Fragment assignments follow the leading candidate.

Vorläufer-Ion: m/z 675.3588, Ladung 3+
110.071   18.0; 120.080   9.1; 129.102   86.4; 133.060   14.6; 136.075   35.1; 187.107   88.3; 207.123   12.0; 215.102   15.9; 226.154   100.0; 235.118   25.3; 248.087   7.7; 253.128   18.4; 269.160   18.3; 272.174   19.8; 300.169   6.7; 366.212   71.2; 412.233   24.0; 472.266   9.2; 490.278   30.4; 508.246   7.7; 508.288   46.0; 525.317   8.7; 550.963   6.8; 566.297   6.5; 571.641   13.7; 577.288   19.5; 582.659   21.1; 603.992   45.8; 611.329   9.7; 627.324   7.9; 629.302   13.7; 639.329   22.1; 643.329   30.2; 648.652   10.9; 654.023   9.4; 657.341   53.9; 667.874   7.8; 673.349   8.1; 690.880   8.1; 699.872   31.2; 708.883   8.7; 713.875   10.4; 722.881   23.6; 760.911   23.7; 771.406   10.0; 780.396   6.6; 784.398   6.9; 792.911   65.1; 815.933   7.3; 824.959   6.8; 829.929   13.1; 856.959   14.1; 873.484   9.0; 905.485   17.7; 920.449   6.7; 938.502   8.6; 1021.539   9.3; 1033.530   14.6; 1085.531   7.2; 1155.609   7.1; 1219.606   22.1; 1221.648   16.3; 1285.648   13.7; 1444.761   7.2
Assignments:
269.160 y2+ +HL
366.212 y3+ +P
938.502 y8+
1085.531 y9+ +M(ox)
1285.648 y11+ +SI
643.329 y11++
699.872 y12++ +I
792.911 y13++ +W
856.959 y14++ +K
571.641 y14+++
905.485 y15++ +P
603.992 y15+++
215.102 b2+ +DV
780.396 b13++
829.929 b14++ +V
1021.539 y9-CH4SO+
1221.648 y11-CH4SO+
611.329 y11-CH4SO++
667.874 y12-CH4SO++
760.911 y13-CH4SO++
784.398 y13-NH3++
824.959 y14-CH4SO++
873.484 y15-CH4SO++
187.107 a2+
654.023 precursor-CH4SO+++
412.233 PKW internal
525.317 PKWI internal
110.071 Imm-H
Best match: DVPKWISIM(ox)TERSVPHL (prob. 0.99)
Elemental formula: C91H146N24O26S; Share of listed intensity explained: 46%; Bonds covered: 10 of 16; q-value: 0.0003; Precursor neutral mass: 2023.055 Da

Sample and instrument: The sample was obtained from Homo sapiens. The sample: material: tumor tissue; clinical group: clear cell renal cell carcinoma; extract: HLA class II peptides (Tü39 and L243 immunoprecipitation). Take into account that no protease digestion was applied to these peptides. The mass spectrometer used was LTQ Orbitrap, with HCD as the fragmentation method.